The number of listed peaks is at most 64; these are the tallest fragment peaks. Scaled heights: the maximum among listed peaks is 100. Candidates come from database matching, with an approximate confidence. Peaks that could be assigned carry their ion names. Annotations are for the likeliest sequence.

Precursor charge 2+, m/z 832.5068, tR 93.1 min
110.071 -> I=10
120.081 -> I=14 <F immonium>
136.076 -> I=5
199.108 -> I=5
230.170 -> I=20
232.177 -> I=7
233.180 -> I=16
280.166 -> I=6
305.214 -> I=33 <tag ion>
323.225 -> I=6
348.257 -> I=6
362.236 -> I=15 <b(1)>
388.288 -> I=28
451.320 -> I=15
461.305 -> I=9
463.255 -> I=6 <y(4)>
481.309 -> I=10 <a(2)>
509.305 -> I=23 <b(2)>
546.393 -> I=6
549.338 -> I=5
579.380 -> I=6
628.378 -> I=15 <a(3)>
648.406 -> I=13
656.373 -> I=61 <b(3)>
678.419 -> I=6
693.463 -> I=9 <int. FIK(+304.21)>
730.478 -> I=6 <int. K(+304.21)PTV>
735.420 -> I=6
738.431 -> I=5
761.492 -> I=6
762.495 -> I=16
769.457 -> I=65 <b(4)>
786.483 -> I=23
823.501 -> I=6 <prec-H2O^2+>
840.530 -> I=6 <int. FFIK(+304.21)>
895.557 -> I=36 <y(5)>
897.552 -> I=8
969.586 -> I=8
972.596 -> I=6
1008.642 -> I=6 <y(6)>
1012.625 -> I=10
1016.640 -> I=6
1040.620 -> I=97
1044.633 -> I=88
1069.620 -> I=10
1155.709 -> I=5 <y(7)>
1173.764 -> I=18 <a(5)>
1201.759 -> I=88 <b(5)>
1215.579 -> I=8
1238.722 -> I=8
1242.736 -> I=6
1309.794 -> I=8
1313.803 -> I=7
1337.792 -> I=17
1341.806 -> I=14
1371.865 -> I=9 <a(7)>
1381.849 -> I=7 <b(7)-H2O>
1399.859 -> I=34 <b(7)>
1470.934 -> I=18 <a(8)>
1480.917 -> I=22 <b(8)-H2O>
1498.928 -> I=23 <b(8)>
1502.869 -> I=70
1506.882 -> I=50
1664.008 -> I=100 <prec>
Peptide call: (+304.21)-GFFIK(+304.21)PTVF (99%)
Modifications: a TMTpro tag on the N-terminus and a TMTpro tag on K5
Molecular formula: C71[13C]14H128N12[15N]4O17
Calculated mass: 1662.9994 Da
Mass error: -0.2 ppm
Share of listed intensity explained: 50%
Bond coverage: 7 of 8

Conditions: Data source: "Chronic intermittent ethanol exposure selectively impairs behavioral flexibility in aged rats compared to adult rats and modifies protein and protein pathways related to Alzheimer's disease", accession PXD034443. The sample was sourced from Rattus norvegicus. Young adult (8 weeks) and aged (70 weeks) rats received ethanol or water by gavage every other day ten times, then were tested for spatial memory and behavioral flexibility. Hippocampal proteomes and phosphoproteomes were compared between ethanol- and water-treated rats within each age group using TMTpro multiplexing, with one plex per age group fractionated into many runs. Sample conditions: material: hippocampus; time: aged (70 weeks old at start); tmt mix: ethanol gavage and water gavage rats; fraction: 4. Proteins were proteolysed with trypsin. Which instrument? Q Exactive HF.